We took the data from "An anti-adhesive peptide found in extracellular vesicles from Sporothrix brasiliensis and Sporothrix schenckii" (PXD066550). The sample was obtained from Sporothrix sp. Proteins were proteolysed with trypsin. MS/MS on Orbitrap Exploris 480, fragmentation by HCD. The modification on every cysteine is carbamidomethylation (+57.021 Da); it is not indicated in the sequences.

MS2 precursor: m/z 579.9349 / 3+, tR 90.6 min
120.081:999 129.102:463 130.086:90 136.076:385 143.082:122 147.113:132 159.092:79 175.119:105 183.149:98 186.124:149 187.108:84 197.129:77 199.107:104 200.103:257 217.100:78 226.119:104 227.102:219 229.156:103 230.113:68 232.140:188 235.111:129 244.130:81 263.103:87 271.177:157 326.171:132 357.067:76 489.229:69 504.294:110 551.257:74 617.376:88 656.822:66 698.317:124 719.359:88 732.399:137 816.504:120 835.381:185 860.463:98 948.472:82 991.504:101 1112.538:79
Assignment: FDYSSFMQDLSGGRK
Conf.: confident
Other possibilities: nothing close
PTMs: none
Backbone bonds with an ion: 8 of 14
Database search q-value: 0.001
Order not shown by the fragments: F1-D2, S4-F6, S11-R14
Fragment assignments: imm. F at 120.081 | y1-H2O at 129.102 | y1-NH3 at 130.086 | imm. Y at 136.076 | y1 at 147.113 | a2 at 235.111 | b2 at 263.103 | y5 at 504.294 | y6 at 617.376 | y12^2 at 656.822 | y7 at 732.399 | y8 at 860.463 | y9 at 991.504